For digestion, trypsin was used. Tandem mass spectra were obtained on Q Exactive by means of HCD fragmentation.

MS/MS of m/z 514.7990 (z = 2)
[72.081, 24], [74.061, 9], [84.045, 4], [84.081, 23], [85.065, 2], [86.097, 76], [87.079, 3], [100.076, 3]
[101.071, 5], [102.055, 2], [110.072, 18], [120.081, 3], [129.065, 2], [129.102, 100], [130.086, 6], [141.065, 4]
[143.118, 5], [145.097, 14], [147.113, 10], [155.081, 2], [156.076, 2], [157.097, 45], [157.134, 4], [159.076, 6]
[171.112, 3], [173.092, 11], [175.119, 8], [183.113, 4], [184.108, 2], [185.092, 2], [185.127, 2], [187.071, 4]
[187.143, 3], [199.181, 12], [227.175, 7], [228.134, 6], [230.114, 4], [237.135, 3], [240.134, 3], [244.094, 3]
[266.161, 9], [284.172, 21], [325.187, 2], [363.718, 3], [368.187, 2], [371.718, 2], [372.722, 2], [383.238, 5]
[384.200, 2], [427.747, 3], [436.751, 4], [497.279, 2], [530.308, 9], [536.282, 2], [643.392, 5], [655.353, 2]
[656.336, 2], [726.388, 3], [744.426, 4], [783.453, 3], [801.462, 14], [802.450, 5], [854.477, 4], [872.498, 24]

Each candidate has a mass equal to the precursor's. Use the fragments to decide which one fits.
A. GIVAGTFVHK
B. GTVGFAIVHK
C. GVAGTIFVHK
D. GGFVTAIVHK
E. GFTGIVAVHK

Final answer: C, GVAGTIFVHK.

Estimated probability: 99%
Peak labels:
  72.081 immonium V
  74.061 immonium T
  84.081 immonium K-NH3
  86.097 immonium L/I
  101.071 int. AG-CO
  110.072 immonium H
  120.081 immonium F
  129.065 int. AG
  129.102 a2+
  130.086 y1-NH3+
  141.065 int. GT-H2O
  143.118 int. VA-CO
  147.113 y1+
  157.097 b2+
  159.076 int. GT
  171.112 int. VA
  228.134 b3+
  230.114 int. AGT
  237.135 int. VH
  266.161 y2-H2O+
  284.172 y2+
  363.718 y6-H2O++
  372.722 y6++
  383.238 y3+
  384.200 int. FVH
  427.747 y8-H2O++
  436.751 y8++
  530.308 y4+
  643.392 y5+
  783.453 y7-H2O+
  801.462 y7+
  872.498 y8+